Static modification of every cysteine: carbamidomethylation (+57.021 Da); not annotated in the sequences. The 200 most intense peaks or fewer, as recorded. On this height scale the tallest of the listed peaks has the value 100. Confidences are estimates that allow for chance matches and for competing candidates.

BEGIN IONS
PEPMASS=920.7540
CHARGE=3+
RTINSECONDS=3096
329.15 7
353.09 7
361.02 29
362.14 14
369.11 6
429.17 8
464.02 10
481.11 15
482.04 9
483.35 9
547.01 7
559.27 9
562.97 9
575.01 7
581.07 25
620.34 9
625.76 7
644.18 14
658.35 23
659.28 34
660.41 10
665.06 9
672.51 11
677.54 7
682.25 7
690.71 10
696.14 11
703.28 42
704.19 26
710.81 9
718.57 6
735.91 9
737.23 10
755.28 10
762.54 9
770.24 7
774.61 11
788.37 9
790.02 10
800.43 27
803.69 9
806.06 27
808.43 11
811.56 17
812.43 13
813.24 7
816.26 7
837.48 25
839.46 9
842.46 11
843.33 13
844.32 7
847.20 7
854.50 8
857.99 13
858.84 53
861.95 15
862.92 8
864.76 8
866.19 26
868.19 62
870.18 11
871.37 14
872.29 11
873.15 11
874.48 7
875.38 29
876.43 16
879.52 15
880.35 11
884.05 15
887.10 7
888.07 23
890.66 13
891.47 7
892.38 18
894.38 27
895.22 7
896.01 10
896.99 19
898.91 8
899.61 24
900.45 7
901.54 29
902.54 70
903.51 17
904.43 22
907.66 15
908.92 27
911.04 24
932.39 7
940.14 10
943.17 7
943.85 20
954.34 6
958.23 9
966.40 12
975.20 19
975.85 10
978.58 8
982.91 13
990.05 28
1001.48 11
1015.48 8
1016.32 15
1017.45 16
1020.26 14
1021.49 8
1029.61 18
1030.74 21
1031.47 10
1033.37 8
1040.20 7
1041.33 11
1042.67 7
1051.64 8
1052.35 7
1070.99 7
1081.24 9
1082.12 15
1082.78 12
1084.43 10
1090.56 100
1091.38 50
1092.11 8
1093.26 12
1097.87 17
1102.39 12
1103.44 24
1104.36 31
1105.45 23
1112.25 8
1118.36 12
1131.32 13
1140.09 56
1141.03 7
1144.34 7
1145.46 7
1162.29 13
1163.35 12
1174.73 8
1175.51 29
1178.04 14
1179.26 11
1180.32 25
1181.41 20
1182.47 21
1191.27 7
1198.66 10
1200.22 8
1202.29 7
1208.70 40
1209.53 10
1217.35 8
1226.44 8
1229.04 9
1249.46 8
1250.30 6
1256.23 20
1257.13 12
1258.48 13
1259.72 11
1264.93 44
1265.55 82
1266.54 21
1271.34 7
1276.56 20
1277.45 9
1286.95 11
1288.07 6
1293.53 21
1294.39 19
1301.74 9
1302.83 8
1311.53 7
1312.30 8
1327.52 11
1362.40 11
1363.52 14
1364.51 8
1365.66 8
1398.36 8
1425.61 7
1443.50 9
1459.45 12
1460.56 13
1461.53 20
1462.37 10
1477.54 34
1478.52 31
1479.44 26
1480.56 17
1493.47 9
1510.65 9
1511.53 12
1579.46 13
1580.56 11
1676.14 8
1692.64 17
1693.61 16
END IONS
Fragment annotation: y3-H2O (329.15), y5 (575.01), b6 (581.07), b7 (682.25), y6 (703.28), y14^2 (790.02), y23^3 (868.19), y8 (875.38), y8 M+1 (876.43), y16^2 (911.04), b19^2 (1029.61), y18^2 (1040.20), y19^2 (1090.56), y10 (1118.36), y20^2 (1140.09), b11 (1182.47), y21^2 (1208.70), y11 (1249.46), y11 M+1 (1250.30), b23^2 (1265.55), b24^2 or b12-H2O (1293.53), y23^2 (1301.74), b12 (1311.53), b13 (1398.36), b14 (1511.53)
Best match: ASGEHVTEEEIESLMKDGDKNNDGR
Reliability: confident, 99%
PTMs: none; Chemical formula: C110H178N34O47S; Calculated mass: 2759.2304 Da; Share of listed intensity explained: 21%; Bonds covered: 15 of 24; Stretches of unproven order: A1-S2, G3-E4, E10-I11, K16-D17, G18-D19, N21-D23, G24-R25

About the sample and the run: Digestion enzyme: trypsin. Fragmentation mode: CID. MS2 resolution: low (0.5 m/z tolerance).